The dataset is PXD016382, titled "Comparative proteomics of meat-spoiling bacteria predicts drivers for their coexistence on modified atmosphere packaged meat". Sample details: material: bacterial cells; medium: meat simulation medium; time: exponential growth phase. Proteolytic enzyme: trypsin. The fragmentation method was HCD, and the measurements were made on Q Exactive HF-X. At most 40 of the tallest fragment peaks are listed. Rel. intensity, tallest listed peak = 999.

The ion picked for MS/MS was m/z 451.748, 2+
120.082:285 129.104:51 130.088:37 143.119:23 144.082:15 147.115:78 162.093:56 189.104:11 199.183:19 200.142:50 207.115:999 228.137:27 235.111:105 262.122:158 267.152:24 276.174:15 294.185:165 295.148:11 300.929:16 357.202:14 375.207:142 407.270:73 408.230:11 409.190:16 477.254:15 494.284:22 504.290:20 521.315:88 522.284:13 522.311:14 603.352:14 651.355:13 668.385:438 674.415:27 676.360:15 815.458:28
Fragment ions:
207.12: a_2
668.39: y_5
120.08: F immonium
294.19: y_2
262.12: internal-FN
375.21: internal-FNL
235.11: b_2
521.32: y_4
147.12: y_1
407.27: y_3
129.10: y_1-H2O
200.14: internal-NL-CO
130.09: y_1-NH3
815.46: y_6
228.14: internal-NL
267.15: internal-FF-CO
504.29: y_4-NH3
409.19: internal-FFN
276.17: y_2-H2O
651.36: y_5-NH3
408.23: y_6++
295.15: internal-FF
Top hit: SFFNLFK
Reliability: 0.99
Modifications: none
Calculated monoisotopic mass: 901.4698 Da
Intensity explained: 91%
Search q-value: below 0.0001
Stretches of unproven order: none